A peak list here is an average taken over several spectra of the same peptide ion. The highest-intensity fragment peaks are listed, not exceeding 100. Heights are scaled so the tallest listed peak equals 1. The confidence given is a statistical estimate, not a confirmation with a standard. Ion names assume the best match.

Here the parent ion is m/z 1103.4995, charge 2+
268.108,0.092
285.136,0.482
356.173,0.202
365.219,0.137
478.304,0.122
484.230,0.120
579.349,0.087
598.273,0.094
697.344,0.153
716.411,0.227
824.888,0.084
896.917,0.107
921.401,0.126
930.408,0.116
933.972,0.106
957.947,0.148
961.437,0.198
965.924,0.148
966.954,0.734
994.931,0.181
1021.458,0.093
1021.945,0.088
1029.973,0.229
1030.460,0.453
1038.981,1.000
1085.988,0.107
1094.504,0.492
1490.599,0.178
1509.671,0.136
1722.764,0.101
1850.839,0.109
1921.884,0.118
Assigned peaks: [(365.22, "y3 +FAK"), (478.30, "y4 +L"), (579.35, "y5 +T"), (716.41, "y6 +H"), (1509.67, "y11"), (1722.76, "y13 +NV"), (1850.84, "y15 +GA"), (1921.88, "y16 +A"), (961.44, "y16++"), (1029.97, "y17++ +H"), (285.14, "b2 +FH"), (356.17, "b3 +A"), (484.23, "b5 +GA"), (598.27, "b6 +N"), (697.34, "b7 +V"), (1490.60, "b12"), (921.40, "b15++ +HTL"), (994.93, "b16++ +F"), (1030.46, "b17++ +A"), (1021.46, "b17-H2O++"), (1021.95, "b17-NH3++"), (1094.50, "precursor-H2O++")]
Peptide call: FHAGANVGC[Glutathione]GRDHTLFAK - 99%
Calculated monoisotopic mass: 2204.9844 Da | Intensity explained: 61% | Backbone bonds with an ion: 12 of 17 | Protein: Large ribosomal subunit protein bL27 (rpmA, P0A7L8) | Position in protein: 45-62 | Order not shown by the fragments: G4-A5, G8-D12

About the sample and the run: The origin of the sample is Escherichia coli. Frag. method: HCD.